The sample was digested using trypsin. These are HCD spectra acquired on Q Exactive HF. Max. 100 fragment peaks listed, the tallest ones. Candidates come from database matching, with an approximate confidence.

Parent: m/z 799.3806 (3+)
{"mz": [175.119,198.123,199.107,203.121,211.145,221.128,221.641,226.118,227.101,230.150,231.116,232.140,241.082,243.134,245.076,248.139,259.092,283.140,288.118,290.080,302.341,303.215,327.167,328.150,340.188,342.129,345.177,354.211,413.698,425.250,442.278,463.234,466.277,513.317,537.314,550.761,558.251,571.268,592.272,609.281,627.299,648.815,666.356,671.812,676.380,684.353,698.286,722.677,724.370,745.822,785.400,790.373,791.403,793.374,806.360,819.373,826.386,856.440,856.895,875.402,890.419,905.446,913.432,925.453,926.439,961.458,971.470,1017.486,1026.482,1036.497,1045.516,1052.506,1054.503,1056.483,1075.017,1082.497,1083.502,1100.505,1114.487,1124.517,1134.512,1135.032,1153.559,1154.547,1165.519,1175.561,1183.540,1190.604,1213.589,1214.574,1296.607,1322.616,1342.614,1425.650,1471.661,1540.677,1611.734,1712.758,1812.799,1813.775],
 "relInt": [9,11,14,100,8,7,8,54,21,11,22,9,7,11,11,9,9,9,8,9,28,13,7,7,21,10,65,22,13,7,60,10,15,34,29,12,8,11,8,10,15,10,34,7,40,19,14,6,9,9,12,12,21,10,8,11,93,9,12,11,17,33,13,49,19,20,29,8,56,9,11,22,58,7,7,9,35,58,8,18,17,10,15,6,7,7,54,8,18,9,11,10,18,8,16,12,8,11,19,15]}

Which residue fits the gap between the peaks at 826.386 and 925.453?
The gap amounts to 99.067; the matching residue is valine (V) at residue mass 99.068.

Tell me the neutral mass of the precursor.
Using (m/z − 1.00728) × 3, the mass is 2395.120 Da.

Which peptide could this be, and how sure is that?
KTDPELTADELEEVC(cam)EAYRK
Confidence in the match: secure

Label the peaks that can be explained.
303.215 (y2 +RK), 466.277 (y3 +Y), 537.314 (y4 +A), 666.356 (y5 +E), 826.386 (y6 +C(cam)), 413.698 (y6++), 925.453 (y7 +V), 463.234 (y7++), 1054.503 (y8 +E), 1183.540 (y9 +E), 592.272 (y9++), 1296.607 (y10 +L), 648.815 (y10++), 1425.650 (y11 +E), 1540.677 (y12 +D), 1611.734 (y13 +A), 806.360 (y13++), 1712.758 (y14 +T), 856.895 (y14++), 913.432 (y15++ +L), 1026.482 (y17++ +PE), 1134.512 (y19++ +TD), 230.150 (b2 +KT), 345.177 (b3 +D), 571.268 (b5 +PE), 684.353 (b6 +L), 785.400 (b7 +T), 856.440 (b8 +A), 971.470 (b9 +D), 1100.505 (b10 +E), 550.761 (b10++), 1213.589 (b11 +L), 1342.614 (b12 +E), 671.812 (b12++), 1471.661 (b13 +E), 1036.497 (y8-H2O), 1165.519 (y9-H2O), 1017.486 (y17-H2O++), 327.167 (b3-H2O), 328.150 (b3-NH3), 1082.497 (b10-H2O), 1083.502 (b10-NH3), 793.374 (prec-H2O+++), 199.107 (PE-CO internal), 227.101 (PE internal), 241.082 (EE-H2O internal), 243.134 (EL internal), 245.076 (DE internal), 259.092 (EE internal), 288.118 (TAD internal), 290.080 (C(cam)E internal), 340.188 (PEL internal), 342.129 (DPE internal), 627.299 (PELTAD internal)

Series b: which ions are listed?
b2, b3, b5, b6, b7, b8, b9, b10, b11, b12 and b13.

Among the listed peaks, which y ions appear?
y2, y3, y4, y5, y6, y7, y8, y9, y10, y11, y12, y13, y14, y15, y17 and y19.